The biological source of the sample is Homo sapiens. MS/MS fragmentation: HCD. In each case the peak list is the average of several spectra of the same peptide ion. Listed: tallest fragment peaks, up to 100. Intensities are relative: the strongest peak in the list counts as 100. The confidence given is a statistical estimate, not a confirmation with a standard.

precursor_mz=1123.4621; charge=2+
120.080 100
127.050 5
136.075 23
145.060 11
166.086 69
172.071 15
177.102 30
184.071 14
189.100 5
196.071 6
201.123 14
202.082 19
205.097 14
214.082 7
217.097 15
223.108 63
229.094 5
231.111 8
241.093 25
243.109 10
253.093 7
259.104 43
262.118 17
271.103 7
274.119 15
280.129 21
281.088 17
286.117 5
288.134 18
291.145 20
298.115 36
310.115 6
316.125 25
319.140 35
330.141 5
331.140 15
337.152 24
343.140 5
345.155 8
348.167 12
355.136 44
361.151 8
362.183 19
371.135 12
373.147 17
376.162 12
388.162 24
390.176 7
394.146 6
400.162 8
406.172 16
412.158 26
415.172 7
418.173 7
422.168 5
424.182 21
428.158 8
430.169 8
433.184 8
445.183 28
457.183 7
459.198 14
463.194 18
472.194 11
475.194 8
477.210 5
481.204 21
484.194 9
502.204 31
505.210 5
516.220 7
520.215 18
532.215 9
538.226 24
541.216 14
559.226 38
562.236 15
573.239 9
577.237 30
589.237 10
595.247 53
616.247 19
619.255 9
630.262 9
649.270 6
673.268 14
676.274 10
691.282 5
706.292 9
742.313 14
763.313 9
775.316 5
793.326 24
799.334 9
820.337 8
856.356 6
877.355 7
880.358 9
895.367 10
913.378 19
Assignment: GFGGASGGGYSSSGGFGGGFGGGSGGGF
Certainty: very strong
Monoisotopic mass: 2244.9097 Da
Cleavages seen: 17 of 27
Protein match: Keratin, type I cytoskeletal 9 (KRT9, P35527)
Order not shown by the fragments: G1-F2, G7-F16
Ion assignments: 120.080 immonium F, 127.050 int SG-H2O, 136.075 immonium Y, 145.060 int SG, 166.086 y1+, 172.071 int GGG, 177.102 a2+, 184.071 int SGG-H2O, 202.082 int SGG, 205.097 b2+, 223.108 y2+, 259.104 int SGGG, 262.118 b3+, 280.129 y3+, 291.145 a4+, 319.140 b4+, 337.152 y4+, 362.183 a5+, 390.176 b5+, 406.172 y5-H2O+, 424.182 y5+, 459.198 b6-H2O+, 463.194 y6-H2O+, 477.210 b6+, 481.204 y6+, 516.220 b7-H2O+, 520.215 y7-H2O+, 538.226 y7+, 573.239 b8-H2O+, 577.237 y8-H2O+, 595.247 y8+, 630.262 b9-H2O+, 742.313 y9+, 793.326 b10-H2O+, 799.334 y10+, 856.356 y11+, 880.358 b11-H2O+, 895.367 y12-H2O+, 913.378 y12+